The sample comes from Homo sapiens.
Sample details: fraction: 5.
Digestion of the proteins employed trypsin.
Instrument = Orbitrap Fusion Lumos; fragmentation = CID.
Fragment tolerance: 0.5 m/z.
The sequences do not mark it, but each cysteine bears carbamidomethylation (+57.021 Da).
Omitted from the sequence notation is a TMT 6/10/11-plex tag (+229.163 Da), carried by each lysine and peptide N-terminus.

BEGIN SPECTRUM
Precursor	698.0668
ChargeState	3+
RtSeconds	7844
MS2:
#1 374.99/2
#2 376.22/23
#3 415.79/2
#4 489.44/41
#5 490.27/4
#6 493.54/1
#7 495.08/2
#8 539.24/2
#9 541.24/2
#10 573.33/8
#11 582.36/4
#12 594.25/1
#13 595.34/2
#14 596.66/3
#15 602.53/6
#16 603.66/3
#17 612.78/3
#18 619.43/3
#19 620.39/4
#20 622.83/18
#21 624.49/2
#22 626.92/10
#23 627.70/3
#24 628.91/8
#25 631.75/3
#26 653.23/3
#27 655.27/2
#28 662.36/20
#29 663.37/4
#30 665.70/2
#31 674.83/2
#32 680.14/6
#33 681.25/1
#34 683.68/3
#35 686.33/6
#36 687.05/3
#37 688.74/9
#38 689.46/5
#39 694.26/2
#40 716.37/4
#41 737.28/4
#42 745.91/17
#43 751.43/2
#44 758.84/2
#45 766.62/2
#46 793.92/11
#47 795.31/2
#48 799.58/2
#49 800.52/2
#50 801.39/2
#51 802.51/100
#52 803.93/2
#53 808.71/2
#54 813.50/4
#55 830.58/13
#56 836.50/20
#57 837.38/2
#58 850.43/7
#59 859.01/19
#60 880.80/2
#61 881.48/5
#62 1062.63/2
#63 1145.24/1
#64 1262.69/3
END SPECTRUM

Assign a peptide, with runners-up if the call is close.
MLGSAFPETVNNLLK, probability 99%

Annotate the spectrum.
b13++ at 802.51; y2 at 489.44; y1 at 376.22; b6 at 836.50; b14++ at 859.01; b10-H2O++ at 622.83; b12++ at 745.91; y5 at 830.58; b11++ at 688.74; y9++ at 628.91; b9-H2O++ at 573.33; y3 at 602.53; b5 at 689.46; y5-NH3 at 813.50; b9++ at 582.36; y2 13C at 490.27; b10 at 1262.69; y3 13C at 603.66; b8 at 1062.63; b6 13C at 837.38

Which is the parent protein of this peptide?
HEAT repeat-containing protein 5B (HEATR5B, Q9P2D3), residues 129 to 143.